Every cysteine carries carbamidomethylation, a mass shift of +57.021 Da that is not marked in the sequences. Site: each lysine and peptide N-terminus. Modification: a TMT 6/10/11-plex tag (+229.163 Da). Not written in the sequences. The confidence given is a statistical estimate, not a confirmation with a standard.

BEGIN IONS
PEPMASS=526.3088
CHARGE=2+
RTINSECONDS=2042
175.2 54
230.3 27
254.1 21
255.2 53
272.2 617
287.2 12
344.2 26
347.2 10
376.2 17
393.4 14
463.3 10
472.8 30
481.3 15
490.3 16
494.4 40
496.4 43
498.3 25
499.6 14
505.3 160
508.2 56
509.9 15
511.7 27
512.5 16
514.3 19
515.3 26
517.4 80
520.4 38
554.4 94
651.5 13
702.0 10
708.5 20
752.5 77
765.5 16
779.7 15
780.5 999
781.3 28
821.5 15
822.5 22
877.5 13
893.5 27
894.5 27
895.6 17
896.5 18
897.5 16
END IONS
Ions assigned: y1 = 175.2 | y2-H2O = 254.1 | y2-NH3 = 255.2 | y2 = 272.2 | b2 = 344.2 | y4 = 498.3 | precursor-H2O 2+ = 517.4 | b4 = 554.4 | b5 = 651.5 | a6 = 752.5 | b6 = 780.5 | b6 iso1 = 781.3 | b7 = 877.5
Ranking: {"GGPLPEPR": "99%"}
PTMs: only the fixed ones
Molecular formula: C44[13C]4H79N12[15N]O13
Monoisotopic mass: 1050.6025 Da
Taxon: Homo sapiens
Neutral mass: 1050.603 Da
Order not shown by the fragments: G1-G2, P3-L4

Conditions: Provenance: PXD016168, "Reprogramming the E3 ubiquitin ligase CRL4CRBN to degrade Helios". This sample is of Homo sapiens origin. The sample: run type: fraction series; strain: Jurkat; material: cells; health: T-cell acute lymphoblastic leukemia cell line; time: 4 hours; tmt channels: vehicle (DMSO) x3, ALV1 1 µM, ALV2 1 µM; fraction: 19. Cleavage enzyme: trypsin. Instrument: Orbitrap Fusion Lumos (fragmentation by CID). Low-resolution MS/MS; allow 0.5 m/z on fragment masses.